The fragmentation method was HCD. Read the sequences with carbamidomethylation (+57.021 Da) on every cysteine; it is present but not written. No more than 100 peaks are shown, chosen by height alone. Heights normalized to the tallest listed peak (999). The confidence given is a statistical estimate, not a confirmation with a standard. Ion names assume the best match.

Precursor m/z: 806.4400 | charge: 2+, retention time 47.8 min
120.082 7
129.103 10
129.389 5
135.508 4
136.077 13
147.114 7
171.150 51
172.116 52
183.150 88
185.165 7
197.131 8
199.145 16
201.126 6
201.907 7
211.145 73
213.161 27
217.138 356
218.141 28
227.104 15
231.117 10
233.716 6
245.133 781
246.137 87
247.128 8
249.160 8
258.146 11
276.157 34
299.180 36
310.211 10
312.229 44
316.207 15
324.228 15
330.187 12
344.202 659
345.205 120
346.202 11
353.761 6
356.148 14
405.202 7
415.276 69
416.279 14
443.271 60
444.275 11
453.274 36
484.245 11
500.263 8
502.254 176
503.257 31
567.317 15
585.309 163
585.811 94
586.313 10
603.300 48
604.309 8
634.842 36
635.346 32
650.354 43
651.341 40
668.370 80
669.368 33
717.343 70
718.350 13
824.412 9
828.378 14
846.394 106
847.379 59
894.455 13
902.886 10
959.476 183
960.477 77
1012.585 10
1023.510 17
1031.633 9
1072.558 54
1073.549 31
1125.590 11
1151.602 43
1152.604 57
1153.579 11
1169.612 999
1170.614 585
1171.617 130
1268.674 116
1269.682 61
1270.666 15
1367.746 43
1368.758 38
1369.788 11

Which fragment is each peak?
y1-H2O at 129.103, y1 at 147.114, internal-VV-CO at 171.150, internal-PI-CO at 183.150, internal-LV-CO at 185.165, internal-VP at 197.131, internal-VV at 199.145, internal-PI at 211.145, internal-LV at 213.161, a2 at 217.138, a2 isotope at 218.141, internal-PE at 227.104, b2 at 245.133, b2 isotope at 246.137, y2-H2O at 258.146, y2 at 276.157, internal-LVV at 312.229, a3 at 316.207, internal-PII at 324.228, b3 at 344.202, b3 isotope at 345.205, internal-PEE at 356.148, y3 at 405.202, a4 at 415.276, a4 isotope at 416.279, b4 at 443.271, b4 isotope at 444.275, internal-PIIE at 453.274, y4-H2O at 484.245, y4 at 502.254, y4 isotope at 503.257, internal-PIIEN at 567.317, y10++ at 585.309, y10++ isotope at 585.811, y10++ 2nd isotope at 586.313, y5 at 603.300, y5 isotope at 604.309, y11++ at 634.842, y11++ isotope at 635.346, internal-PIIENT at 668.370, internal-PIIENT isotope at 669.368, y6 at 717.343, y6 isotope at 718.350, y7-H2O at 828.378, y7 at 846.394, y8 at 959.476, y8 isotope at 960.477, y9 at 1072.558, y10-H2O at 1151.602, y10-H2O isotope at 1152.604, y10 at 1169.612, y10 isotope at 1170.614, y10 2nd isotope at 1171.617, y11 at 1268.674, y11 isotope at 1269.682, y12 at 1367.746, y12 isotope at 1368.758

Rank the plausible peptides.
  MLVVPIIENTPEEK, probability 0.99

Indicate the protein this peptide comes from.
Methylthioribulose-1-phosphate dehydratase (APIP, Q96GX9), residues 158 to 171.

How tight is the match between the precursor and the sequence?
Calculation gives m/z 806.4367, hence an error of +4.0 ppm.

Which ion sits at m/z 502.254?
The ion y4 accounts for m/z 502.254: the last 4 residues (PEEK), charge 1+.

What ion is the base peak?
That peak, m/z 1169.612, is y10: the last 10 residues (PIIENTPEEK), charge 1+.